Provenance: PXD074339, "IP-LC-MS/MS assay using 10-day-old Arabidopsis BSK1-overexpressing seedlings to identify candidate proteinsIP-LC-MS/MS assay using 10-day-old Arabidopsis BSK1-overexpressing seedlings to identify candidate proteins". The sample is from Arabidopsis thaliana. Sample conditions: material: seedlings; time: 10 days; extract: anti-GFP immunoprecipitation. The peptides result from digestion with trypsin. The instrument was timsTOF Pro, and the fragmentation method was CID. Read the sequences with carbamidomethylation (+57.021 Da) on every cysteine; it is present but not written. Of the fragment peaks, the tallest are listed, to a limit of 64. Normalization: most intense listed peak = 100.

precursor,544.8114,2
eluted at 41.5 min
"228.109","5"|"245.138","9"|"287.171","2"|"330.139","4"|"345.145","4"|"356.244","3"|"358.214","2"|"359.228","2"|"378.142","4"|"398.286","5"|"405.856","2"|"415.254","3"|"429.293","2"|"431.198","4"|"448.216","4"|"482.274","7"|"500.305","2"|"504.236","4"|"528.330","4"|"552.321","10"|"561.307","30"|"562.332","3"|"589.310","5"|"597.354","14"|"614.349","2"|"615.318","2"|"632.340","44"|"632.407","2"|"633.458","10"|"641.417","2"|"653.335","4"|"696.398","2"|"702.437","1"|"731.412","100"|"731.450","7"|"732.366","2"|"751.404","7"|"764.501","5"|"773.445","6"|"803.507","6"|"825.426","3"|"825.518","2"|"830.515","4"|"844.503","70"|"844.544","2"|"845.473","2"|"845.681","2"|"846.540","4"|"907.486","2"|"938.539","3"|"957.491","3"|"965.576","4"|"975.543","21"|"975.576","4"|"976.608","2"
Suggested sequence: IMIVAITDGR
Probability correct: 99%
Not ruled out: nothing close
Chemical formula: C47H85N13O14S | Monoisotopic mass: 1087.6060 Da | Precursor mass error: +2.1 ppm | Intensity explained: 64% | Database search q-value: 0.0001
Matched peaks:
448.22: y4
561.31: y5
632.34: y6
731.41: y7
844.50: y8
975.54: y9
245.14: b2
358.21: b3
528.33: b5
641.42: b6
330.14: y3-NH3
431.20: y4-NH3
615.32: y6-NH3